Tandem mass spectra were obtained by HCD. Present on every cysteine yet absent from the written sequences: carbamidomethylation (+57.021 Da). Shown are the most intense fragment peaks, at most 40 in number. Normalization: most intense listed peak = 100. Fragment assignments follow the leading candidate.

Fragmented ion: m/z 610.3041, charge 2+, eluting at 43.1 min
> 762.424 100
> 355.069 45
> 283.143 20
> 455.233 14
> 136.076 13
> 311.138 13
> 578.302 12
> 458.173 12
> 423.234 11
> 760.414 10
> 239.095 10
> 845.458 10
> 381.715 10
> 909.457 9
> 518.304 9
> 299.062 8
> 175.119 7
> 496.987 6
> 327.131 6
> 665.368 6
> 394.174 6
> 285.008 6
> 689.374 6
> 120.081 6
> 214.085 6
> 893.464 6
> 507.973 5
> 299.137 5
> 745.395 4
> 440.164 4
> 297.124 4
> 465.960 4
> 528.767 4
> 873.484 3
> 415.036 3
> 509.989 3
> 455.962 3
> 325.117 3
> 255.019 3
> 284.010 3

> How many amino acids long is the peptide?
Residues: 10.

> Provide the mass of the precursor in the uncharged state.
It comes to 1218.594 Da, via (m/z − 1.00728) × 2.

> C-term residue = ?
Arginine, symbol R.

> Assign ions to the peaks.
y7+ (762.424), a2+ (283.143), y8++ (455.233), imm(Y) (136.076), b2+ (311.138), parent-CH4SO++ (578.302), b3+ (458.173), y8-CH4SO++ (423.234), y8-CH4SO+ (845.458), y7++ (381.715), y8+ (909.457), y5+ (518.304), y1+ (175.119), y6+ (665.368), b3-CH4SO+ (394.174), imm(F) (120.081), y7-NH3+ (745.395), b3-H2O+ (440.164), y9++ (528.767)

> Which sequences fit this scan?
YFM[+15.9949]PFSAGKR
Match probability: 90%

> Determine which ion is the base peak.
m/z 762.424: y7+, the last 7 residues (PFSAGKR), charge 1+.

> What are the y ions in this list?
y1, y5, y6, y7, y8 and y9.

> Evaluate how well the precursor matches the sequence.
The theoretical value, m/z 610.3001, yields a relative error of +6.6 ppm.